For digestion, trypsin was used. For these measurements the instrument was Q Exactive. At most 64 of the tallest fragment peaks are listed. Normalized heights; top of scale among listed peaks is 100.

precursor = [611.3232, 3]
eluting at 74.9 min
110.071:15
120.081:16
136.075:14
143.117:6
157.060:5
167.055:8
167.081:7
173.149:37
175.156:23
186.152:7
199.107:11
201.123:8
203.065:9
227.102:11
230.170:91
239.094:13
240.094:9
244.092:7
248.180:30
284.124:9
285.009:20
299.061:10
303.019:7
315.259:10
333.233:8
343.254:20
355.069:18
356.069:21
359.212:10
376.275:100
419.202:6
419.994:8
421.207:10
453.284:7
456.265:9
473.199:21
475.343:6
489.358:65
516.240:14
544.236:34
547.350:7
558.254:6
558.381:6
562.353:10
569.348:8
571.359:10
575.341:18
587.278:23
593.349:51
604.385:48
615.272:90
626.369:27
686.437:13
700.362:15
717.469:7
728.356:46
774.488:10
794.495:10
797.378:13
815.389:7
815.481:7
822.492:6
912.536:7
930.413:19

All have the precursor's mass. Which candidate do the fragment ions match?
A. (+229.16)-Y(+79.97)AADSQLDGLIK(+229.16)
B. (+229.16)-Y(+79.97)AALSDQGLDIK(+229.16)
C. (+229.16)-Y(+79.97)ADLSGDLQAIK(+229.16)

Option B.

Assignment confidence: secure
Fragment ions: y1 +K(+229.16) = 376.275, y2 +I = 489.358, y3 +D = 604.385, y4 +L = 717.469, y5 +G = 774.488, b1 +(+229.16)-Y(+79.97) = 473.199, b2 +A = 544.236, b3 +A = 615.272, b4 +L = 728.356, b5 +S = 815.389, b6 +D = 930.413, b5-H2O = 797.378, a2 = 516.240, a3 = 587.278, a4 = 700.362, int LS = 201.123, int SD = 203.065, int DQ = 244.092, immonium Y = 136.075, intact tag = 230.170